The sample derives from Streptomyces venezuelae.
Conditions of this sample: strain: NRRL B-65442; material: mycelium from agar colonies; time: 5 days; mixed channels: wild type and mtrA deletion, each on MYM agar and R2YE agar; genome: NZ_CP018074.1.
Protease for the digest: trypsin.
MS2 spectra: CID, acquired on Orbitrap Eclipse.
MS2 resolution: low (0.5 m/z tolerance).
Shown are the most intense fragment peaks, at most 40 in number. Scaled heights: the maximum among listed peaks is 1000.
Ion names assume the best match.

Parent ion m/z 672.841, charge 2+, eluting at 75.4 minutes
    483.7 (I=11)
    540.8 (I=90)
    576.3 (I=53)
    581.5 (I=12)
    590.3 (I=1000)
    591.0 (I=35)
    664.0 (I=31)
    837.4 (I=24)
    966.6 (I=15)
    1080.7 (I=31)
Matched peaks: {"b5": 837.4, "b6": 966.6, "b7": 1080.7, "b7++": 540.8, "p-H2O++": 664.0}
Sequences that fit: {"(tmtpro)-AGQFEENVF": "90%"}
Modified residues: a TMTpro tag on the N-terminus | Calculated monoisotopic mass: 1343.6682 Da | Matched intensity: 15% | Neutral mass: 1343.667 Da | Order not fixed by the main ion series: A1-E5, V8-F9